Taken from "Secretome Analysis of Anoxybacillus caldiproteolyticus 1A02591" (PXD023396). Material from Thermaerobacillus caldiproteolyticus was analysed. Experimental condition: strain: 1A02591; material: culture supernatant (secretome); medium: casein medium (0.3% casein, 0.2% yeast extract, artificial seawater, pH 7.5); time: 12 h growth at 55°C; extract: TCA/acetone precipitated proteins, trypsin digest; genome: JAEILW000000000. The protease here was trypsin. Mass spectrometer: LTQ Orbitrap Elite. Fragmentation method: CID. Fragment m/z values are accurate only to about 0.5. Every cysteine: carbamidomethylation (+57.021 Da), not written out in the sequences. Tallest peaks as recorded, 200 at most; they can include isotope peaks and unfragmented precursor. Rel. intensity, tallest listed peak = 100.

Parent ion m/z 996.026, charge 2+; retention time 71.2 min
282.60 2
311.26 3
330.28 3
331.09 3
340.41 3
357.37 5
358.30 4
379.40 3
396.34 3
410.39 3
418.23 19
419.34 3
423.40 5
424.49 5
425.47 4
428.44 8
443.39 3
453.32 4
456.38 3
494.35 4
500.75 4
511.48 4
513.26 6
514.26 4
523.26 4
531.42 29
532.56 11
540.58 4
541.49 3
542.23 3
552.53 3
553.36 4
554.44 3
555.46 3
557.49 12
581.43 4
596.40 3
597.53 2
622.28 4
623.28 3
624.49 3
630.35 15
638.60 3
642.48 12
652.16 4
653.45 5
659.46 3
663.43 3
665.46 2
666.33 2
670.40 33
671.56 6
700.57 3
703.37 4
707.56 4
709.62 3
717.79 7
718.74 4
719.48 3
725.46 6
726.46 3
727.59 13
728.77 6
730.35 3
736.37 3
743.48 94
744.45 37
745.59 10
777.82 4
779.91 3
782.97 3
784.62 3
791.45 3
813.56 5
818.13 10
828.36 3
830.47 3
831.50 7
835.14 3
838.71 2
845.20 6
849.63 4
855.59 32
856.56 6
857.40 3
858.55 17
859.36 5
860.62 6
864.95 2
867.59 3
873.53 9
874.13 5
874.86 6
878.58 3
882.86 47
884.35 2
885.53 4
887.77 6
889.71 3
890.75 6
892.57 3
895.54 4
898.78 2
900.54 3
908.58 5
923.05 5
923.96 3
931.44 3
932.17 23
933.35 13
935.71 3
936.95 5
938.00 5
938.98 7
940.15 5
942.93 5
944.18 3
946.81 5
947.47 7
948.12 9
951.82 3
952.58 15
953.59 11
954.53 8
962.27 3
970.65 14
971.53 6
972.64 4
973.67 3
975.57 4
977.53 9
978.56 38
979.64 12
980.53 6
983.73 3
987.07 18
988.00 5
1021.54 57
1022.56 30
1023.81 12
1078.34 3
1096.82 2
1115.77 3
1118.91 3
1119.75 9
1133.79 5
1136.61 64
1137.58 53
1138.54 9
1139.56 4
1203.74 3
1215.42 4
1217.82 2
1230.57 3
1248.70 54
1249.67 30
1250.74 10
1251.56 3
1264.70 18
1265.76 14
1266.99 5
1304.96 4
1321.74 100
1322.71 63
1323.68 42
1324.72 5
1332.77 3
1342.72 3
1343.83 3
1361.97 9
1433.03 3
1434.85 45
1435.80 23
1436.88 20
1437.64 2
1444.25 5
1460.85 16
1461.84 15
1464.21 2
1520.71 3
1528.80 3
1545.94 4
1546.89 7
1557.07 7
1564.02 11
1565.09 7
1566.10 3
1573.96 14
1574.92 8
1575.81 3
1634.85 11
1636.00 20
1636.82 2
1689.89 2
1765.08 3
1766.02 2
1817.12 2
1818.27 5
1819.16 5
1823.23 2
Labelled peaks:
410.39 → b4-H2O
418.23 → y4
419.34 → y4 13C
428.44 → b4
531.42 → y5
532.56 → y5 13C
557.49 → b5
630.35 → y6
642.48 → a6
653.45 → b6-NH3
670.40 → b6
671.56 → b6 13C
725.46 → y7-H2O
727.59 → b7
728.77 → b7 13C
743.48 → y7
744.45 → y7 13C
818.13 → y15^2
855.59 → b8
856.56 → b8 13C
858.55 → y8
859.36 → y8 13C
873.53 → y16-H2O^2
882.86 → y16^2
932.17 → y17^2
952.58 → b9-H2O
970.65 → b9
971.53 → b9 13C
987.07 → precursor-H2O^2
1021.54 → y9
1022.56 → y9 13C
1136.61 → y10
1137.58 → y10 13C
1248.70 → b11
1249.67 → b11 13C
1264.70 → y11
1265.76 → y11 13C
1321.74 → y12
1322.71 → y12 13C
1343.83 → b12-H2O
1434.85 → y13
1435.80 → y13 13C
1460.85 → b13
1461.84 → b13 13C
1564.02 → y14
1565.09 → y14 13C
1573.96 → b14
1574.92 → b14 13C
1634.85 → y15
Match: KVEAELGKDYDLVIGGER (0.99)
Mods: none
Explained intensity: 61%
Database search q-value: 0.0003
Protein match: 1-pyrroline-5-carboxylate dehydrogenase (rocA, A0A7V9ZA40)
Residues: 28-45
Stretches of unproven order: G15-R18